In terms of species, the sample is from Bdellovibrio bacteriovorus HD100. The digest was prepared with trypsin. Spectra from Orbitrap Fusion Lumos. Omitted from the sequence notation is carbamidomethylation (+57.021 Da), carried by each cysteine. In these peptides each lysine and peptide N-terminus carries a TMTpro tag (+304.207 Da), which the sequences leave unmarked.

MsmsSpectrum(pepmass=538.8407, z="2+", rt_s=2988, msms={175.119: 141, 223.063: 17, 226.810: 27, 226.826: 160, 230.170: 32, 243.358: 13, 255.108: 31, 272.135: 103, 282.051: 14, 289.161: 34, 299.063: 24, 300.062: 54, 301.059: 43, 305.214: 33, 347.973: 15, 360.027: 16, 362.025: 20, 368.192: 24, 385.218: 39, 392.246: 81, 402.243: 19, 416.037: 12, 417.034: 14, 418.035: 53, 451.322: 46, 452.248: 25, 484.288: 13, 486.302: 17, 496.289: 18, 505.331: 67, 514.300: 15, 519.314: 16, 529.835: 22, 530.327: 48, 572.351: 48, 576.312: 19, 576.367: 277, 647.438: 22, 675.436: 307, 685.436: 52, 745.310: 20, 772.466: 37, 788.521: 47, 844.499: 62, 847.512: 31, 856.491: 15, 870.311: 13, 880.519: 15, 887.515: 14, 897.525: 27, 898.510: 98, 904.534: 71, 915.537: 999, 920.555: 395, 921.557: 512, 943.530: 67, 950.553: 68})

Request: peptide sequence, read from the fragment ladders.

Precursor neutral mass is 1075.667 Da (m/z 538.8407, charge state 2+).

y ions in order from the C-terminus, measured from water plus a proton (19.018):
y1 175.119: +156.101 = R
y2 289.161: +114.042 = N
y3 402.243: +113.082 = L/I
y5 572.351: +170.108 = tentatively A + V, or G + L/I, order unknown
y6 685.436: +113.085 = L/I
What is left from the last y ion to MH+: 391.24 = S with the terminal +304.21

b series, read from the N-terminus, beginning at a proton (1.007):
b1 392.246: +391.239 = S with the terminal +304.21
b2 505.331: +113.085 = L/I
b3 576.367: +71.036 = A
b4 675.436: +99.069 = V
b5 788.521: +113.085 = L/I
From: last b ion; to: whole peptide (MH+ - H2O); difference: 270.14 = tentatively N + R, order unknown

The sequence assigned to this spectrum is SIAVINR, and its computed mass is 1075.667 Da. Telling L from I takes more than these masses.

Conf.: secure, 98%
Assigned peaks:
675.436 → b4+
576.367 → b3+
175.119 → y1+
272.135 → y2-NH3+
392.246 → b1+
505.331 → b2+
685.436 → y6+
572.351 → y5+
530.327 → precursor-NH3++
788.521 → b5+
385.218 → y3-NH3+
289.161 → y2+
305.214 → cleaved tag
647.438 → a4+
529.835 → precursor-H2O++
402.243 → y3+
484.288 → y4-NH3+